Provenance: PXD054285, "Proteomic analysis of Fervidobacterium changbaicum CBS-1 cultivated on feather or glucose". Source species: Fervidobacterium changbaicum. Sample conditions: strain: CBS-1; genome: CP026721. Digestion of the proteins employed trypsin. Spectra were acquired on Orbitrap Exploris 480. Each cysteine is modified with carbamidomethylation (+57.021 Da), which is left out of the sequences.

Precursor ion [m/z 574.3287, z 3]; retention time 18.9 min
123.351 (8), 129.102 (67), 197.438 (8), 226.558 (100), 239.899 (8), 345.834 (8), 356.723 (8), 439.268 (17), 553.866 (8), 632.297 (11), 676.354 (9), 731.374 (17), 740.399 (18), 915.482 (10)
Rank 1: IKKGEIHAIVGENGAGK - fairly confident
Elemental formula: C75H129N23O23 | Calculated monoisotopic mass: 1719.9632 Da | Precursor error: +0.6 ppm | Intensity explained: 50% | Cleavages seen: 6 of 16 | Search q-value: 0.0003 | Species: Fervidobacterium changbaicum | Observed mass: 1719.964 Da | Order not fixed by the main ion series: I1-K2, G4-H7, G11-K17
Identified fragments: y1-H2O = 129.10, y15^2+ = 740.40, b8^2+ = 439.27, y8 = 731.37, y7 = 632.30, y10 = 915.48, y14^2+ = 676.35